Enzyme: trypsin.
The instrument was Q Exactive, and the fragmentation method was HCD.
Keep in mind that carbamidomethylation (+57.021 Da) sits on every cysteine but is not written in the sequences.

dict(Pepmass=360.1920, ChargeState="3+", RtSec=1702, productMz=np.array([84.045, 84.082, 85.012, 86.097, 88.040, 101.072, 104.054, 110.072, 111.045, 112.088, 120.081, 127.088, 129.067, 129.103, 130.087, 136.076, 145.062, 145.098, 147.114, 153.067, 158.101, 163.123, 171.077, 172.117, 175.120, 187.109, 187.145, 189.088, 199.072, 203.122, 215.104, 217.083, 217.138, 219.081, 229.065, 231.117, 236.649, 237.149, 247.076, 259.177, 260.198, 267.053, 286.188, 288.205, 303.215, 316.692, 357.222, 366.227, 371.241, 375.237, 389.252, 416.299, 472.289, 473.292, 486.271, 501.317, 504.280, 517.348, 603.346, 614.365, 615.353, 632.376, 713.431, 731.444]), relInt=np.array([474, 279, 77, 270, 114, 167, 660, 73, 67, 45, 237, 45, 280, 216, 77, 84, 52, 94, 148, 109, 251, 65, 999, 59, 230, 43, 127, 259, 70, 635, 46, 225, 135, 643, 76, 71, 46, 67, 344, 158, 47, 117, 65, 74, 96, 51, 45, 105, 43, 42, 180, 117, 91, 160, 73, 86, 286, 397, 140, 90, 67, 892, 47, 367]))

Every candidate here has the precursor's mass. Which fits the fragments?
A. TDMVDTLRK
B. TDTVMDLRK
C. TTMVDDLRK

The answer is A. b and y ions matched: 10 for A, 4 for B and 3 for C.

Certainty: 0.99
Ions assigned: {"84.08": "immonium K-NH3", "86.10": "immonium L/I", "88.04": "immonium D", "104.05": "immonium M", "112.09": "immonium R-NH3", "129.10": "y1-H2O+", "130.09": "y1-NH3+", "147.11": "y1+", "189.09": "a2+", "199.07": "b2-H2O+", "217.08": "b2+", "259.18": "y4++", "286.19": "y2-NH3+", "303.22": "y2+", "316.69": "y5++", "357.22": "y6-H2O++", "366.23": "y6++", "371.24": "internal TLR", "416.30": "y3+", "486.27": "internal DTLR", "517.35": "y4+", "614.37": "y5-H2O+", "615.35": "y5-NH3+", "632.38": "y5+", "713.43": "y6-H2O+", "731.44": "y6+"}